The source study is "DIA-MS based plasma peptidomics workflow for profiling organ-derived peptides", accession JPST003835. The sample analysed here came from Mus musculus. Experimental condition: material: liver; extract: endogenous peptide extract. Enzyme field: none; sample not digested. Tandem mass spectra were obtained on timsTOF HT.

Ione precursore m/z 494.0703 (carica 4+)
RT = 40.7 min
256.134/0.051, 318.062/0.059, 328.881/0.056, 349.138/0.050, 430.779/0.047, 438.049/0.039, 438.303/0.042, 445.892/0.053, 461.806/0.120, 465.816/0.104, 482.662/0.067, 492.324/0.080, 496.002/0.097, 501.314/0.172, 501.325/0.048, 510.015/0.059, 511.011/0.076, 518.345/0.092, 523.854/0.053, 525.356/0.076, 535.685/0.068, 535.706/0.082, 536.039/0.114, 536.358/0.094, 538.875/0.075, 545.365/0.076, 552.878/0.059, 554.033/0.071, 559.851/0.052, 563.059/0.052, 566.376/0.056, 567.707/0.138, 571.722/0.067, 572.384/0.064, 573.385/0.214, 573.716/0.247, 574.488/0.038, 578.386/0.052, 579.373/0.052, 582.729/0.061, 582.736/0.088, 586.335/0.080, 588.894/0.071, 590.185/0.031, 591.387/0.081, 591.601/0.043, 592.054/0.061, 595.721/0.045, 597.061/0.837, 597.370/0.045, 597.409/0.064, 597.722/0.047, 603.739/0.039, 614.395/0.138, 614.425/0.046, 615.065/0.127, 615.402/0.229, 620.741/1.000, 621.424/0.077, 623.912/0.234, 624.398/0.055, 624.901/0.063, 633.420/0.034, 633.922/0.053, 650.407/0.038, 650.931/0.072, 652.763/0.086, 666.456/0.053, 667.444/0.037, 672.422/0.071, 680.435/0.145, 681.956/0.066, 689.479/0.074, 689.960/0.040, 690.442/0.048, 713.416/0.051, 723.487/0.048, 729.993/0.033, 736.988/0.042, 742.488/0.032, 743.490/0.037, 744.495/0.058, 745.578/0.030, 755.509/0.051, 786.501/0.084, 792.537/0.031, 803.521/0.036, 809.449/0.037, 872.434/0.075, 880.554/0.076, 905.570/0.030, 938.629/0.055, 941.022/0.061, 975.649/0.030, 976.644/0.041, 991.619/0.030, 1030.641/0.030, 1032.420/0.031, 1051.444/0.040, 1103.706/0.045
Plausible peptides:
#1 (+42.01)-AAALARLGLRPVKLVRVQ, probability 0.99
Modifications: acetylation on the N-terminus
Calculated monoisotopic mass: 1972.2422 Da
Mass error: +5.0 ppm
Share of listed intensity explained: 38%
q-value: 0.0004
Precursor neutral mass: 1972.252 Da
Order not shown by the fragments: A5-R10, P11-V12, R16-Q18
Explained peaks: 620.741: y17+++ | 597.061: y16+++ | 573.716: y15+++ M+1 | 573.385: y15+++ | 501.314: y4+ | 680.435: b13++ | 614.395: y5+ | 786.501: b15++ | 535.685: y14+++ | 624.901: y11-NH3++ M+1 | 938.629: y8+ | 624.398: y11-NH3++ | 256.134: b3+ | 597.370: y5-NH3+ | 736.988: b14++ | 742.488: y6+ | 905.570: b17-NH3++